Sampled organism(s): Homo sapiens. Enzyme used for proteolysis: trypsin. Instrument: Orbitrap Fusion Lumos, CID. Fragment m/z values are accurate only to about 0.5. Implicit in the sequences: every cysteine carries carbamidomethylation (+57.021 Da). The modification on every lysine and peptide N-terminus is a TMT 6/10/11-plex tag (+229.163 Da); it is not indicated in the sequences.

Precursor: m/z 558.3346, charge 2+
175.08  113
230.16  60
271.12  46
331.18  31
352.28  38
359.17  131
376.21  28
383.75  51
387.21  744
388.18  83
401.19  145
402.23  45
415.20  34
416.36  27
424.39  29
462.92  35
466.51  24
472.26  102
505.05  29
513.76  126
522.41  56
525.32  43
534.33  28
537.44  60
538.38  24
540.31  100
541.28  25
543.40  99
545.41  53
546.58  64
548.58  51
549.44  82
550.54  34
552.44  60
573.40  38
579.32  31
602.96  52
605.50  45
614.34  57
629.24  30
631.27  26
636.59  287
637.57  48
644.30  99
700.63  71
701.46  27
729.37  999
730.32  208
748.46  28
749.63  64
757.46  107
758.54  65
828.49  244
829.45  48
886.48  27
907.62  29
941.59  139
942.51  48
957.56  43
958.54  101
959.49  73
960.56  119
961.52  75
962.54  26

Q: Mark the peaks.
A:
175.08 → y1 +R
387.21 → y3 +VL
573.40 → y5 +AD
644.30 → y6 +A
757.46 → y7 +L
359.17 → b1 +E
472.26 → b2 +L
543.40 → b3 +A
614.34 → b4 +A
729.37 → b5 +D
828.49 → b6 +V
941.59 → b7 +L
271.12 → y2-NH3
525.32 → b3-H2O
331.18 → a1
549.44 → p-H2O^2
388.18 → y3 isotope
730.32 → b5 isotope
758.54 → y7 isotope
829.45 → b6 isotope
942.51 → b7 isotope

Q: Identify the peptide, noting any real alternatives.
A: ELAADVLR
Estimated probability: 99%

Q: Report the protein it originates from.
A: Aromatic-L-amino-acid decarboxylase (DDC, P20711), residues 469 to 476.